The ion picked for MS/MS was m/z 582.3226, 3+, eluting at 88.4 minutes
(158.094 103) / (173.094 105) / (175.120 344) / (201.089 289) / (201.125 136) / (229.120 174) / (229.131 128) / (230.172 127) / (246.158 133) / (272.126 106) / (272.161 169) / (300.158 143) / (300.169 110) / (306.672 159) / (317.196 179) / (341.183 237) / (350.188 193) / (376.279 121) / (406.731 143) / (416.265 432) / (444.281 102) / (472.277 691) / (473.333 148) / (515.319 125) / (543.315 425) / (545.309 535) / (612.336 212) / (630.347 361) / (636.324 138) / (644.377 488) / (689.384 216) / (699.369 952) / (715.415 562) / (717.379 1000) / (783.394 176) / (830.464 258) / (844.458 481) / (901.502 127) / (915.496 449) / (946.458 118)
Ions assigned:
y1-NH3: 158.094
int. AE-CO: 173.094
y1: 175.120
int. AE: 201.089
int. SL: 201.125
int. VE: 229.120
y2-NH3: 229.131
cleaved tag: 230.172
y2: 246.158
int. AEA: 272.126
int. SLA: 272.161
int. EAV: 300.158
y3-NH3: 300.169
y3: 317.196
y4: 416.265
a3: 444.281
b3: 472.277
a4: 515.319
b4: 543.315
y5: 545.309
b5-H2O: 612.336
b5: 630.347
y6: 644.377
a6: 689.384
b6-H2O: 699.369
y7: 715.415
b6: 717.379
b7: 830.464
y8: 844.458
b8: 901.502
y9: 915.496
Likeliest peptide: (+229.16)-GGQASSLAEAVEVAAR
Conf.: 99%
Other possibilities: none
PTMs: a TMT 6/10/11-plex tag on the N-terminus; Molecular formula: C70[13C]4H126N21[15N]O26; Matched intensity: 87%; Bond coverage: 13 of 15; Taxon: Desulfitobacterium hafniense; Neutral mass: 1743.946 Da; Order taken from the database: G1-Q3

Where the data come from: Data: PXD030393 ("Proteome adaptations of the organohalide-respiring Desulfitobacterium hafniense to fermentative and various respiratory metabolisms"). Sample origin: Desulfitobacterium hafniense DCB-2. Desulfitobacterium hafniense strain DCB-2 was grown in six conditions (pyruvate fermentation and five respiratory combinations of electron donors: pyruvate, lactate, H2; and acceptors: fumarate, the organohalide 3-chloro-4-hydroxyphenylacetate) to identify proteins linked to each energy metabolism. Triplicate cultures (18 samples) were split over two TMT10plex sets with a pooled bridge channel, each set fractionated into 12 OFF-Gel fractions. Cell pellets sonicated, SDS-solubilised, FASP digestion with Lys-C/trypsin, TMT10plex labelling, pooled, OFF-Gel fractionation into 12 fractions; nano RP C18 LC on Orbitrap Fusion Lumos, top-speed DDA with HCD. The enzyme used for digestion was trypsin. Tandem mass spectra were obtained on Orbitrap Fusion Lumos by means of HCD fragmentation.